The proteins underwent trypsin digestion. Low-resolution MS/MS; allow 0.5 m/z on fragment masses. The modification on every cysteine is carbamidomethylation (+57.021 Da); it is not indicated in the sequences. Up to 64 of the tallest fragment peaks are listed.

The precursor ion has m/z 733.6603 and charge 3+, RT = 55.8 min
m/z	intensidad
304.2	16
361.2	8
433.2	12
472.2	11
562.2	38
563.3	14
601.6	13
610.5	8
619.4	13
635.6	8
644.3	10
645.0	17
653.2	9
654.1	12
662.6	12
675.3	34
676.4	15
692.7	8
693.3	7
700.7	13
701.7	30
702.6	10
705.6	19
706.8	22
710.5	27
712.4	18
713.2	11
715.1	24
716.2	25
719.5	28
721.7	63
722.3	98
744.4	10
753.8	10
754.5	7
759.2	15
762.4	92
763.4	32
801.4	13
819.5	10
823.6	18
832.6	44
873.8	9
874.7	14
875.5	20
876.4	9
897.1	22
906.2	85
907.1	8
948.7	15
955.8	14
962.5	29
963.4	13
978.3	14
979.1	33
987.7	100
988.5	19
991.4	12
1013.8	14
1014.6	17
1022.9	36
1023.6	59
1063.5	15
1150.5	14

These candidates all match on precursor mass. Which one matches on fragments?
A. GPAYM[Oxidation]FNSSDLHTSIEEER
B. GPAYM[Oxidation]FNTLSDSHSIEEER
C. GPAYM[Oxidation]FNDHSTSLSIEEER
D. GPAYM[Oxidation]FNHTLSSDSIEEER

C, peptide GPAYM[Oxidation]FNDHSTSLSIEEER. Ion types: b and y; matched: 14 for A, 14 for B, 21 for C and 14 for D.

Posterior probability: 99%
Marked peaks:
304.2  y(2)
433.2  y(3)
562.2  y(4)
675.3  y(5)
762.4  y(6)
875.5  y(7)
962.5  y(8)
1063.5  y(9)
1150.5  y(10)
644.3  y(11)^2+
759.2  y(13)^2+
832.6  y(14)^2+
906.2  y(15)^2+
987.7  y(16)^2+
1022.9  y(17)^2+
619.4  b(11)^2+
719.5  b(13)^2+
819.5  b(15)^2+
948.7  b(17)^2+
744.4  y(6)-H2O
710.5  b(13)-H2O^2+
753.8  b(14)-H2O^2+
361.2  a(4)
563.3  y(4) iso1
676.4  y(5) iso1
763.4  y(6) iso1
876.4  y(7) iso1
963.4  y(8) iso1